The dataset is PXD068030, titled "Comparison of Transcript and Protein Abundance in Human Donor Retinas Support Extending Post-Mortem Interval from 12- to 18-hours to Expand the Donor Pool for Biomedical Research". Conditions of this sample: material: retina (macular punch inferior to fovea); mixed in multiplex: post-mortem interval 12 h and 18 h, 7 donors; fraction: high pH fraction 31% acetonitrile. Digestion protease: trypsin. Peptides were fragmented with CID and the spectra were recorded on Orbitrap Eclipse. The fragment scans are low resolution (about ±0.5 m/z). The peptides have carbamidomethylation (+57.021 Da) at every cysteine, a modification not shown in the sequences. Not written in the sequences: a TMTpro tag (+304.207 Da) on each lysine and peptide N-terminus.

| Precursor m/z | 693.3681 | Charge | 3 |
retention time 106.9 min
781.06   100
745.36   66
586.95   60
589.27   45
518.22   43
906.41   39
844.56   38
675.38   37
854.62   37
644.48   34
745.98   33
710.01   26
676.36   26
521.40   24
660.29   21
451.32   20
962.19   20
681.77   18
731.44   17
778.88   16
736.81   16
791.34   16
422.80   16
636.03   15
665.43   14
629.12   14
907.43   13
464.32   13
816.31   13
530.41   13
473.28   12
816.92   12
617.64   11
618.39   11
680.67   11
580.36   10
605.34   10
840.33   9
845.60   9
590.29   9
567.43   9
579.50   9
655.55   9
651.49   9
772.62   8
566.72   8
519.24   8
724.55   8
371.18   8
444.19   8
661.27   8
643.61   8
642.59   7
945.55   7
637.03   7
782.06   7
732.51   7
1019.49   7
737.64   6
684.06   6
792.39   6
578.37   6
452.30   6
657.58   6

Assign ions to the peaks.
[(371.18, "y3 +QSH"), (518.22, "y4 +F"), (589.27, "y5 +A"), (660.29, "y6 +A"), (791.34, "y7 +M"), (906.41, "y8 +D"), (1019.49, "y9 +L"), (567.43, "y10++ +N"), (618.39, "b3 +VVD"), (731.44, "b4 +L"), (844.56, "b5 +I"), (945.55, "b6 +T"), (586.95, "b8++ +NL"), (644.48, "b9++ +D"), (710.01, "b10++ +M"), (745.36, "b11++ +A"), (781.06, "b12++ +A"), (854.62, "b13++ +F"), (962.19, "b15++ +QS"), (519.24, "y4 isotope"), (590.29, "y5 isotope"), (661.27, "y6 isotope"), (732.51, "b4 isotope"), (792.39, "y7 isotope"), (845.60, "b5 isotope"), (907.43, "y8 isotope")]

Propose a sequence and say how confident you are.
VVDLITNLDMAAFQSH - confident, 99%